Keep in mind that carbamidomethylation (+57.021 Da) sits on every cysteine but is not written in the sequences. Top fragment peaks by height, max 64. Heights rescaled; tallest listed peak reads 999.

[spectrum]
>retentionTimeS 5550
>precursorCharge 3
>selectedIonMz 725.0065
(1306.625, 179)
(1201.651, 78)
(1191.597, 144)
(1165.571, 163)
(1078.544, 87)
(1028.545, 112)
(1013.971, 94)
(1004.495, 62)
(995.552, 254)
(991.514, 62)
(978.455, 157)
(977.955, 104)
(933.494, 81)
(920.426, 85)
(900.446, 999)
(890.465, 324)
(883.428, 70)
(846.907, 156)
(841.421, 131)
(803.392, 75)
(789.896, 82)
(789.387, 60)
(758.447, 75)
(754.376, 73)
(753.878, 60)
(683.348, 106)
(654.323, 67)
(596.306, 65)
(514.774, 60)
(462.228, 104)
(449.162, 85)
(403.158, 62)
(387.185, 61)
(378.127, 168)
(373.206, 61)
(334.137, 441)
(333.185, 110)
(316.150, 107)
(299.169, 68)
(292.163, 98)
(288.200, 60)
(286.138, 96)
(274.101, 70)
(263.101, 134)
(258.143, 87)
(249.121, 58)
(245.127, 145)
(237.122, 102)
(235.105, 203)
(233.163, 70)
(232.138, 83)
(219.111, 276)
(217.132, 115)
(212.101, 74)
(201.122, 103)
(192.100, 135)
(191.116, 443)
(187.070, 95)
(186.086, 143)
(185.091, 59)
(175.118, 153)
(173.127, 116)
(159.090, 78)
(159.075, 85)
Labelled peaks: y1 at 175.118, y3 at 333.185, y4 at 462.228, y7 at 803.392, y8 at 900.446, y9 at 1028.545, y9²⁺ at 514.774, y10 at 1191.597, y10²⁺ at 596.306, y11 at 1306.625, y13²⁺ at 753.878, y14²⁺ at 789.387, y15²⁺ at 846.907, y17²⁺ at 977.955, b2 at 219.111, b3 at 334.137, y2-NH3 at 245.127, y8-NH3 at 883.428, a2 at 191.116, int(AS) at 159.075, int(SI-CO) at 173.127, int(AD) at 187.070, int(SI) at 201.122, int(PN) at 212.101, int(DF-CO) at 235.105, int(DF) at 263.101, int(DAS) at 274.101, int(YK) at 292.163, int(SID) at 316.150, int(DFD) at 378.127, int(DASI) at 387.185, int(ADFD) at 449.162, y13²⁺ iso1 at 754.376, y14²⁺ iso1 at 789.896, y17²⁺ iso1 at 978.455
Leading candidate: FADFDASIDYKPNNIEASR
Reliability: 90%
PTMs: none; Elemental formula: C96H141N25O33; Calculated monoisotopic mass: 2172.0124 Da; Matched intensity: 65%; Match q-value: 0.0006; Order taken from the database: F1-A2, S7-I8, N13-I15, A17-S18

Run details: Proteolysis was carried out with trypsin. What were the spectra measured on? Q Exactive.